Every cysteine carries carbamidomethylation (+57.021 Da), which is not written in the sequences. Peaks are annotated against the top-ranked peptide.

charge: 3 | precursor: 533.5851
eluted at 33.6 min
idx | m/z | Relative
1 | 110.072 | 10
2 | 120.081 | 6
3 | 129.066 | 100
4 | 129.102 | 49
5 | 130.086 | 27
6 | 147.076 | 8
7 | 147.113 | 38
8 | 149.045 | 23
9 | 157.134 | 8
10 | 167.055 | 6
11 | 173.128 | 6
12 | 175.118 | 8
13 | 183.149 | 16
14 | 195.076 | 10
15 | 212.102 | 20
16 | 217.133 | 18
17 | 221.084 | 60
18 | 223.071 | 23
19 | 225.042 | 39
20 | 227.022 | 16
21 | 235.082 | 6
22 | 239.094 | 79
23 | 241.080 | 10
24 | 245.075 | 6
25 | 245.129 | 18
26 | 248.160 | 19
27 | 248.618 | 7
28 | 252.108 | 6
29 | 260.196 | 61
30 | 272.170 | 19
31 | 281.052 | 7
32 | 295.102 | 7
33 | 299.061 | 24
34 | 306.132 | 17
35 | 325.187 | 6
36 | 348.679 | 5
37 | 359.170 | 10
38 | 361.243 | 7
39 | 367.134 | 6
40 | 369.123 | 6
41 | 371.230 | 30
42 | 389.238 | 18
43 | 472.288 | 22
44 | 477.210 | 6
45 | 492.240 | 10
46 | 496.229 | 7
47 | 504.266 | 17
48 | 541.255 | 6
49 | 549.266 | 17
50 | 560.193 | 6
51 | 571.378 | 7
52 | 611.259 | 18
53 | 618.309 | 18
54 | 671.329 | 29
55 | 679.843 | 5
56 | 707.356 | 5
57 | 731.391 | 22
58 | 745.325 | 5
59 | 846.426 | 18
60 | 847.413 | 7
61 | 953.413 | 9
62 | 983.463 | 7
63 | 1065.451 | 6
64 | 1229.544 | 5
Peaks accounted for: y1 147.113; y2 260.196; y3 389.238; y4 504.266; y5 618.309; y6 731.391; y7 846.426; y8++ 492.240; y9++ 549.266; y11++ 671.329; y1-H2O 129.102; y1-NH3 130.086; y3-H2O 371.230; b2-NH3 241.080; internal PFN 359.170; internal NHD 367.134; internal PFNH 496.229; internal PFNHD 611.259; imm H 110.072; imm F 120.081
Proposed sequence: EQPFNHDINN(+0.98)ELK, 0.98
Molecular formula: C69H103N19O25
Calculated mass: 1597.7373 Da
Precursor mass error: -2.4 ppm
Share of listed intensity explained: 38%
Backbone bonds with an ion: 10 of 12

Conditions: In terms of species, the sample is from Homo sapiens. Enzymatic digestion was performed using trypsin. Fragmentation by HCD.